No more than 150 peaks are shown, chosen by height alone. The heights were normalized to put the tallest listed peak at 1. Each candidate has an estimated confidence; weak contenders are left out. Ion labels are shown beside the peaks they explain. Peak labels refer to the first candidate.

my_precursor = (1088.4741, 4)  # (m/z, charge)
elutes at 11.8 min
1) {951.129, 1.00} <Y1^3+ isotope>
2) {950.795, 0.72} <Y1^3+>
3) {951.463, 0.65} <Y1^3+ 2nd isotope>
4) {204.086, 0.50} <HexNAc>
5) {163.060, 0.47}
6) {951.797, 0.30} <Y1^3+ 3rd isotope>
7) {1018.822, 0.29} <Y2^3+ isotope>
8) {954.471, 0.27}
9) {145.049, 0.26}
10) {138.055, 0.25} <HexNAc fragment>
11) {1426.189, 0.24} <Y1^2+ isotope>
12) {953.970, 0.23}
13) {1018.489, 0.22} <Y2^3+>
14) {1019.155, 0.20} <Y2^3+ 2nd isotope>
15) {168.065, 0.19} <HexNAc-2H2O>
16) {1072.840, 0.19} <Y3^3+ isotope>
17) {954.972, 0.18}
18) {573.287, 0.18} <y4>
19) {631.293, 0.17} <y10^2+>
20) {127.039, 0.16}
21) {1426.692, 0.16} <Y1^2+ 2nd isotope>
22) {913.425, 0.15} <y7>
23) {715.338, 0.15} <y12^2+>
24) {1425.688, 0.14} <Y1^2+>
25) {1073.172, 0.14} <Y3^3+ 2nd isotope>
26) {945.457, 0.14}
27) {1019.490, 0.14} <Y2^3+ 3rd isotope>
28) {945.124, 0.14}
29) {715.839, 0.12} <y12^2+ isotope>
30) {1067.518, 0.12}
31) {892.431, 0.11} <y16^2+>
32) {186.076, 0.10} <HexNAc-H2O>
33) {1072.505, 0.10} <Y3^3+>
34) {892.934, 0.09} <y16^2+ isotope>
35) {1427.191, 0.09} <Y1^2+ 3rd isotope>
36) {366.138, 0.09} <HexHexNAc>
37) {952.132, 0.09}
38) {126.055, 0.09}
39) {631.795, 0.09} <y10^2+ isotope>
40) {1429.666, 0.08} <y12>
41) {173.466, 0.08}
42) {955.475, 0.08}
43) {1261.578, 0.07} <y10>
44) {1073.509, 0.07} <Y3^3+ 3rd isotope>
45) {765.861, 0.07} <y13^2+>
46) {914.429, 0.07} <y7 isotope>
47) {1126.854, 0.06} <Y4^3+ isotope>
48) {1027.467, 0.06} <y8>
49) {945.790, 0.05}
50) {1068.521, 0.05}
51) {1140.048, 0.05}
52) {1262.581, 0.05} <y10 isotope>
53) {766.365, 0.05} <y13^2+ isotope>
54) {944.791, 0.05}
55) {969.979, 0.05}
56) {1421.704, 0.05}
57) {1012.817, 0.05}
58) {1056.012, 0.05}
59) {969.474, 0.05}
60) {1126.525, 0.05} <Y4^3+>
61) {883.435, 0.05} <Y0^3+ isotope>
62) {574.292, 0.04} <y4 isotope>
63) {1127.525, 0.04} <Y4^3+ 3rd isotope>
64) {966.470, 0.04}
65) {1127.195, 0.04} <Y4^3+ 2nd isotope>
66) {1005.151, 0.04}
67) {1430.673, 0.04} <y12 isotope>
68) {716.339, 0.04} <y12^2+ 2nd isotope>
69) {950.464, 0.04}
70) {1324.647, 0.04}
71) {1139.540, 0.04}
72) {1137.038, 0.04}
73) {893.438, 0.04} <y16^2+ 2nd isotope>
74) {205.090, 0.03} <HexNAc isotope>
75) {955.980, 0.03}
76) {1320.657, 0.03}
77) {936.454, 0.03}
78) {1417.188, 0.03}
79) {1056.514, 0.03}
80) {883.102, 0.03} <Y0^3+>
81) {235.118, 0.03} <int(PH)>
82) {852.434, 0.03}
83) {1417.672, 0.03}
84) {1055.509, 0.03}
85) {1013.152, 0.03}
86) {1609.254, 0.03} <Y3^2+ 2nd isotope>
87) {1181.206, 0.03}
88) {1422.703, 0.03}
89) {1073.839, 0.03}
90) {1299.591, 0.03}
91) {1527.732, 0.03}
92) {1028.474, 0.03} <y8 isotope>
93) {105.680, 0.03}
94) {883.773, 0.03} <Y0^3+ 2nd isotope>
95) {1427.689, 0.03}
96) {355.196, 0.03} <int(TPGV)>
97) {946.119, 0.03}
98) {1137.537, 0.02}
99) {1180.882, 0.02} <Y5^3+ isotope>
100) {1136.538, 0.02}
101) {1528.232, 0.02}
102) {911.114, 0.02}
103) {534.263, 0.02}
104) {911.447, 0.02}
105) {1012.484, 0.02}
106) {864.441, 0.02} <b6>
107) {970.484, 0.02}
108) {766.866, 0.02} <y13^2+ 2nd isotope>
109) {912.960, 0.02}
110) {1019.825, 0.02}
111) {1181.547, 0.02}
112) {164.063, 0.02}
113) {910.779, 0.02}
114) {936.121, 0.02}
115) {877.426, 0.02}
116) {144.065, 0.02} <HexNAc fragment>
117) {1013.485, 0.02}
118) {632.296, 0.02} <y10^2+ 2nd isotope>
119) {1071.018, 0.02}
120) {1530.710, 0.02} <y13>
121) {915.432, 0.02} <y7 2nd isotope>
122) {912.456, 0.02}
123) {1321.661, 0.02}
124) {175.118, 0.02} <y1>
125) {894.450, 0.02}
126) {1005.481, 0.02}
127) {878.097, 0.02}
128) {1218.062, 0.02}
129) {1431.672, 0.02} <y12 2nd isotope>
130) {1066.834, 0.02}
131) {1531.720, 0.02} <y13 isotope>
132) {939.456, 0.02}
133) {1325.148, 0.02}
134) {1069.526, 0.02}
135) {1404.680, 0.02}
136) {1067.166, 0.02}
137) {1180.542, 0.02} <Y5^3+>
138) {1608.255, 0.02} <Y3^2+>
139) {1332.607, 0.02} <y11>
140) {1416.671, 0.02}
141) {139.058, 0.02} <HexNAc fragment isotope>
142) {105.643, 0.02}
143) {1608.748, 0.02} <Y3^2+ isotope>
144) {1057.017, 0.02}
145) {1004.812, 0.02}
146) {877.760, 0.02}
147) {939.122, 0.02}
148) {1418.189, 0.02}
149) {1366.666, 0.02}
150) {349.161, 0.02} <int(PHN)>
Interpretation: (+229.16)-GN(+1702.58)FTNTPGVTPAPHNPQDHFNR via the M+1 peak - good
Theoretical neutral mass: 4348.8704 Da
Share of listed intensity explained: 66%
Backbone bonds with an ion: 9 of 21

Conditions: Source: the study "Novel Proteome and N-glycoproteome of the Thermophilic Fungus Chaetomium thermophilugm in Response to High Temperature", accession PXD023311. The sample was sourced from Thermochaetoides thermophila. The digestion used trypsin. Instrument and fragmentation method: Q Exactive Plus, HCD.